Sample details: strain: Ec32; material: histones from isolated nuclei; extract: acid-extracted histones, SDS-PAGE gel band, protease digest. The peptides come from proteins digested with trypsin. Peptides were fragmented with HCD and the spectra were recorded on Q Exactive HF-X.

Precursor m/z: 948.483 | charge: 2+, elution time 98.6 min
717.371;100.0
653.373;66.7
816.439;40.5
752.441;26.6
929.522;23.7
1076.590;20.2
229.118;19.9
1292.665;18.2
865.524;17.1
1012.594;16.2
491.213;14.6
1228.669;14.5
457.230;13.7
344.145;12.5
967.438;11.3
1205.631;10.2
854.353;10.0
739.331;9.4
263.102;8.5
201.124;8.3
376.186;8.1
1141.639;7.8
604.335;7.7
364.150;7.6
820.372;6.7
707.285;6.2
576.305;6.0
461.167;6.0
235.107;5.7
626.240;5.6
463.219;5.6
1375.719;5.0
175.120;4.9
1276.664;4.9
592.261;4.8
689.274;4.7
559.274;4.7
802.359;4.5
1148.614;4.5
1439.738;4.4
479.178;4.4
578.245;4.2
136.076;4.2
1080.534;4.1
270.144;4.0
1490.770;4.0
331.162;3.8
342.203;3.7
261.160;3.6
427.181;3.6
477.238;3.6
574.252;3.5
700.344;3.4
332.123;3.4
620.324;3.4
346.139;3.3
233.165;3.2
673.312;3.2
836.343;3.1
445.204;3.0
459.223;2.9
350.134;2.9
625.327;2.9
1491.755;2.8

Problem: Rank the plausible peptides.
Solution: IDIDFSEFIVPGAAVM[Oxidation]R (high)

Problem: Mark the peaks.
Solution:
175.120: y1
620.324: y6
717.371: y7
816.439: y8
929.522: y9
1076.590: y10
1205.631: y11
1292.665: y12
1439.738: y13
229.118: b2
342.203: b3
457.230: b4
820.372: b7
967.438: b8
1080.534: b9
653.373: y7-CH4SO
700.344: y7-NH3
752.441: y8-CH4SO
865.524: y9-CH4SO
1012.594: y10-CH4SO
1141.639: y11-CH4SO
1228.669: y12-CH4SO
1490.770: y14-CH4SO
673.312: b6-H2O
802.359: b7-H2O
201.124: a2
233.165: int FI-CO
235.107: int FS
261.160: int FI
263.102: int DF
332.123: int DFS-H2O
344.145: int DID
346.139: int FSE-H2O
350.134: int DFS
364.150: int FSE
376.186: int IDF
463.219: int IDFS
477.238: int SEFI
479.178: int DFSE
491.213: int DIDF

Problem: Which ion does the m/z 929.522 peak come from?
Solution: m/z 929.522 is due to y9, that is, the last 9 residues (IVPGAAVMR), charge 1+.